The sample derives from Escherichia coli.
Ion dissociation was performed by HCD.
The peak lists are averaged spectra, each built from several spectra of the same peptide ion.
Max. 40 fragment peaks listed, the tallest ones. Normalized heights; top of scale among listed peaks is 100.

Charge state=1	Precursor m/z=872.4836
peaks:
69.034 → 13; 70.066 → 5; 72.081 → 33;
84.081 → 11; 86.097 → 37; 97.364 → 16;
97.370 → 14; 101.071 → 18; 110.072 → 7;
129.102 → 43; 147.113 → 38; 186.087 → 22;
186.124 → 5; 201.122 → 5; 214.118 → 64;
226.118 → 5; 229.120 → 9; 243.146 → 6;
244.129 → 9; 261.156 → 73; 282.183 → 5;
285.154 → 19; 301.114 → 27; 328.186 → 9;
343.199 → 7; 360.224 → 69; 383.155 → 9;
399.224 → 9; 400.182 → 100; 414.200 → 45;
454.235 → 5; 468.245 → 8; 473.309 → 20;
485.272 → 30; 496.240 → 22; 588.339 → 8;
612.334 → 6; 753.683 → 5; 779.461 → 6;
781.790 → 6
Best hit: VNADIVNK
Probability: 99%
Also possible: n/a
Elemental formula: C37H65N11O13
Matched intensity: 81%
Bonds covered: 6 of 7
Taxon: Escherichia coli
Explained peaks:
72.08,imm. V
84.08,imm. K-NH3
86.10,imm. L/I
129.10,y1-H2O
147.11,y1
186.09,int. NA
186.12,a2
201.12,int. DI-CO
214.12,b2
229.12,int. DI
243.15,y2-H2O
261.16,y2
285.15,b3
301.11,int. NAD
328.19,int. DIV
360.22,y3
383.16,b4-NH3
399.22,int. ADIV
400.18,b4
414.20,int. NADI
473.31,y4
496.24,b5-NH3
588.34,y5
612.33,b6